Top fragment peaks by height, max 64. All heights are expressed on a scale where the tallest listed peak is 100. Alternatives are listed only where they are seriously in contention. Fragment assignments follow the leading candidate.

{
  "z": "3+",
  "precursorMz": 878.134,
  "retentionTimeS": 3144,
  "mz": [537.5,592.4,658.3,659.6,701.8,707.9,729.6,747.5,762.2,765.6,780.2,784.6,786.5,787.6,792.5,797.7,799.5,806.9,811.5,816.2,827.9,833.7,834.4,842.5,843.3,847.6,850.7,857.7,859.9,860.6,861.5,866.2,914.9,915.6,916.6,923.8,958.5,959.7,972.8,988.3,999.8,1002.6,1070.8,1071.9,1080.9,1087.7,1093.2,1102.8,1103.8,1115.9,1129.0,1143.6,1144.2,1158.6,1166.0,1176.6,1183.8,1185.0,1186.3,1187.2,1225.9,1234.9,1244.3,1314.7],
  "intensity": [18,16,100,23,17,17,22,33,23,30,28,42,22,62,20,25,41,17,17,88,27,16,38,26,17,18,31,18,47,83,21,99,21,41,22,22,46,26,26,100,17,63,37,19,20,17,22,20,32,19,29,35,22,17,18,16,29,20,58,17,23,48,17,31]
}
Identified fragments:
b12(2+) 592.4
y6 or b13(2+) 658.3
b14(2+) 701.8
b15(2+) 765.6
b8 784.6
y7 787.6
b16(2+) 816.2
b17-H2O(2+) 850.7
b17(2+) 859.9
y8 915.6
y8 isotope 916.6
b18(2+) 923.8
b19(2+) 988.3
b10 999.8
y9 1002.6
b11 1070.8
b11 isotope 1071.9
b21(2+) 1093.2
y10 1103.8
b22(2+) 1143.6
b12 1183.8
b24-H2O(2+) 1234.9
b13 1314.7
Putative IDs:
1) LGLTASQISQALMSQTSQEPLTTVK 0.90
Elemental formula: C112H194N30O40S
Calculated monoisotopic mass: 2631.3789 Da
Matched intensity: 46%
From protein: Swarming motility protein SwrC (swrC, O31501)
Measured neutral mass: 2631.380 Da
Order not shown by the fragments: L1-I8, S9-Q10, P20-L21, T23-K25

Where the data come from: Source species: Bacillus subtilis subsp. subtilis str. 168. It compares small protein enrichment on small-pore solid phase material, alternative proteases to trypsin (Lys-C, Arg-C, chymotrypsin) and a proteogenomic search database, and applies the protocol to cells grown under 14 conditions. The sample: strain: 168 trp+; material: cells (intracellular proteins); extract: Lys-C digest; method: LTQ Orbitrap Elite, CID. The digestion used trypsin. The data were collected using CID fragmentation. Fragments were measured at unit resolution, so match them within 0.5 m/z.